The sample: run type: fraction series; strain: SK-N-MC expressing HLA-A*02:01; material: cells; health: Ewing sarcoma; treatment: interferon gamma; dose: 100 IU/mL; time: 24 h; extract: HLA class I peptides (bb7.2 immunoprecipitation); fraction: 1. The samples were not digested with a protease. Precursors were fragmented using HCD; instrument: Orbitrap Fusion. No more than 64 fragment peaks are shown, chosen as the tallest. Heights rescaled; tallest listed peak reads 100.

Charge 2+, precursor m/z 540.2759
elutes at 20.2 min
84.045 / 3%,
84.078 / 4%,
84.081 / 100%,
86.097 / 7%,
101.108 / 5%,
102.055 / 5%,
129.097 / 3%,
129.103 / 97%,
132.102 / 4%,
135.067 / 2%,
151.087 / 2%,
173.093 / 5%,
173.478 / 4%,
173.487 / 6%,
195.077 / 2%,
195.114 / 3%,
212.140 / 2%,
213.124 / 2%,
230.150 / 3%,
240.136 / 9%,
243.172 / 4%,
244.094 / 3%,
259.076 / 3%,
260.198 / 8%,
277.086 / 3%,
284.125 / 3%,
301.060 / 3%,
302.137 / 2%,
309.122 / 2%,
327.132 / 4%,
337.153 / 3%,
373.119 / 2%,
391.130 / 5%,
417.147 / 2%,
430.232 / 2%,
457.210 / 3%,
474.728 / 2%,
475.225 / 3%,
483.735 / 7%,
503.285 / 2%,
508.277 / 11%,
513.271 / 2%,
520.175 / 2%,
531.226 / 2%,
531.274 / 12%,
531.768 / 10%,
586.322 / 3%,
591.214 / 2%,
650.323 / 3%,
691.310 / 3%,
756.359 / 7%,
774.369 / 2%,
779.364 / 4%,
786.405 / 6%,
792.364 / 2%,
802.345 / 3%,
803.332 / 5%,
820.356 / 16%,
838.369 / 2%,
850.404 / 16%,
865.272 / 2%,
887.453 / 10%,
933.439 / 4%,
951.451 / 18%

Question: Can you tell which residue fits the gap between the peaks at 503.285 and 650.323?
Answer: Between the peaks lies a gap of 147.038, matching methionine (M) with oxidation, for which the residue mass is 147.035.

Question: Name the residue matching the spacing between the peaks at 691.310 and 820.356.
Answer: The gap is 129.046, which matches glutamate (E), residue mass 129.043.

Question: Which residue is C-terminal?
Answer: L/I = leucine or isoleucine.

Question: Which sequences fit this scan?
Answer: {"KTAEM(+15.99)NEKL": 0.99}

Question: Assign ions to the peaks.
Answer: 84.045 Imm-E-H2O; 84.081 Imm-K-NH3; 86.097 Imm-L/I; 101.108 a1; 102.055 Imm-E; 132.102 y1; 212.140 b2-H2O; 213.124 b2-NH3; 230.150 b2; 243.172 y2-NH3; 260.198 y2; 284.125 internal TAE-H2O; 302.137 internal TAE; 337.153 b6-H2O^2; 373.119 internal EM(+15.99)N-H2O; 391.130 internal EM(+15.99)N; 430.232 b4; 474.728 b8^2; 503.285 y4; 508.277 precursor-CH4SO^2; 513.271 b5-CH4SO; 520.175 internal EM(+15.99)NE; 531.274 precursor-H2O^2; 531.768 precursor-NH3^2; 586.322 y5-CH4SO; 650.323 y5; 691.310 b6; 756.359 b7-CH4SO; 779.364 y6; 786.405 y7-CH4SO; 792.364 a7; 802.345 b7-H2O; 803.332 b7-NH3; 820.356 b7; 850.404 y7; 887.453 y8-CH4SO; 933.439 y8-H2O; 951.451 y8

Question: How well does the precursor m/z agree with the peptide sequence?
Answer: Theoretical m/z 540.2737; mass error +4.1 ppm.

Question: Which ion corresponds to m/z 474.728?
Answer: The ion at m/z 474.728 is b8^2, corresponding to the first 8 residues (KTAEMNEK), charge 2+.